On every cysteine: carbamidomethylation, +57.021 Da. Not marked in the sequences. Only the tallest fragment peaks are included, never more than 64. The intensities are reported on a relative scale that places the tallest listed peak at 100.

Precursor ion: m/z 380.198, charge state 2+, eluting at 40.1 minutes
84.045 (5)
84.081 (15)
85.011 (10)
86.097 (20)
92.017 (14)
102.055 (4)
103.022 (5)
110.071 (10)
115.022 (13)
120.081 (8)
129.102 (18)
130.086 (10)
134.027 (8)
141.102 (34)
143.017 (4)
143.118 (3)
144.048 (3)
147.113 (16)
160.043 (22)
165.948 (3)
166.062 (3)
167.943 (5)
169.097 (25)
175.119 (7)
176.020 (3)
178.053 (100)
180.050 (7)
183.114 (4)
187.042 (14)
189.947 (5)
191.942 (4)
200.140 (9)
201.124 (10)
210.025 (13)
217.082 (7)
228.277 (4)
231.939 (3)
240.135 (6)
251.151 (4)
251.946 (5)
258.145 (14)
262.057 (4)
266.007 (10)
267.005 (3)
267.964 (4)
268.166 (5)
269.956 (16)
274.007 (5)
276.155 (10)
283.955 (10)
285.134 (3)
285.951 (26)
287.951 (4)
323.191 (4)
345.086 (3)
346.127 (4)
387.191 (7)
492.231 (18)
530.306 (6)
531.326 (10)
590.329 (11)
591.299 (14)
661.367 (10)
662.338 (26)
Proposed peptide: PAVSEEK, 98%
Mods: none; Explained intensity: 33%; Cleavages seen: 5 of 6; Precursor neutral mass: 758.381 Da; Cleavage: one end was not made by the enzyme
Assignments: y(1) 147.113 | y(2) 276.155 | y(4) 492.231 | y(5) 591.299 | y(6) 662.338 | b(2) 169.097 | b(3) 268.166 | y(1)-H2O 129.102 | y(1)-NH3 130.086 | y(2)-H2O 258.145 | y(3)-H2O 387.191 | a(2) 141.102 | SEE internal 346.127 | E-H2O immonium 84.045 | K-NH3 immonium 84.081 | E immonium 102.055

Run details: Sampled organism(s): Temnothorax nylanderi. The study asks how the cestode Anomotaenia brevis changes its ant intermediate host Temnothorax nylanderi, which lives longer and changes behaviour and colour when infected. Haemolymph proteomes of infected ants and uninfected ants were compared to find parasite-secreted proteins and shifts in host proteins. Haemolymph in ammonium bicarbonate, reduced (DTT), alkylated (iodoacetamide), LysC/trypsin digested, C18 StageTip; nanoLC 50 cm C18, 90 min gradient, Orbitrap Exploris 480 Top20 DDA with HCD. Proteins were cut into peptides with trypsin. Precursors were fragmented using HCD.